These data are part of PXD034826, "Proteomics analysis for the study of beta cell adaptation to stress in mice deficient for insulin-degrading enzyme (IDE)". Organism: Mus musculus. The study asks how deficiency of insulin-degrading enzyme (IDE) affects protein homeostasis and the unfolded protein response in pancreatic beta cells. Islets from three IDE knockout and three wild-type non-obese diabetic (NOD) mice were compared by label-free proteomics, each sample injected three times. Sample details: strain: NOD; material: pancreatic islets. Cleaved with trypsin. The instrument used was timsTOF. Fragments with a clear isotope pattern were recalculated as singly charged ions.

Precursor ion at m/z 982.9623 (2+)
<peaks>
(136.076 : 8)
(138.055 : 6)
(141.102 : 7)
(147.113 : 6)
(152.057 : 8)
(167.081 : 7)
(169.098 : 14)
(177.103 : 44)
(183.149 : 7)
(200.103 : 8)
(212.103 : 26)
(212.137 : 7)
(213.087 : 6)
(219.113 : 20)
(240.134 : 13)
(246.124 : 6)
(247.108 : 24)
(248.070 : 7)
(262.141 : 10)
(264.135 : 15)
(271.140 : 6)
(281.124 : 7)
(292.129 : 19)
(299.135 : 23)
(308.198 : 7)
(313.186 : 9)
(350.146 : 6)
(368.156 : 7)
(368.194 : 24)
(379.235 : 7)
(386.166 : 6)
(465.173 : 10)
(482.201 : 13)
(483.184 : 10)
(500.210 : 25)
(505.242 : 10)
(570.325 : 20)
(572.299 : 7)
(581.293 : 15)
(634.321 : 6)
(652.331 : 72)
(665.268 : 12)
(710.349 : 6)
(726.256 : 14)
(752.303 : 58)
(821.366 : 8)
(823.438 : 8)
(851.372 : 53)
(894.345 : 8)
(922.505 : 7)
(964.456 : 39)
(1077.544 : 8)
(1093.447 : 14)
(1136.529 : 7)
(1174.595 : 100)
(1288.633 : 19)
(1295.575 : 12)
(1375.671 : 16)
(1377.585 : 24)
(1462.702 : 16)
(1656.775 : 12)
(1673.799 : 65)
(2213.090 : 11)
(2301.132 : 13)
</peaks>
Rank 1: (cam)-FSPNSSNPIIVSC(cam)GWDK (75%)
Measured neutral mass: 1963.910 Da
Fragment annotation:
| m/z | ion |
|---|---|
| 147.113 | y1 |
| 177.103 | a1 |
| 212.103 | int PN |
| 248.070 | int SC(cam) |
| 262.141 | y2 |
| 264.135 | a2 |
| 281.124 | int SPN-H2O |
| 292.129 | b2 |
| 299.135 | int SPN |
| 386.166 | int SPNS |
| 500.210 | int PNSSN |
| 505.242 | y4 |
| 665.268 | y5 |
| 752.303 | y6 |
| 851.372 | y7 |
| 964.456 | y8 |
| 1077.544 | y9 |
| 1174.595 | y10 |
| 1288.633 | y11 |
| 1375.671 | y12 |
| 1462.702 | y13 |
| 1656.775 | y15-NH3 |
| 1673.799 | y15 |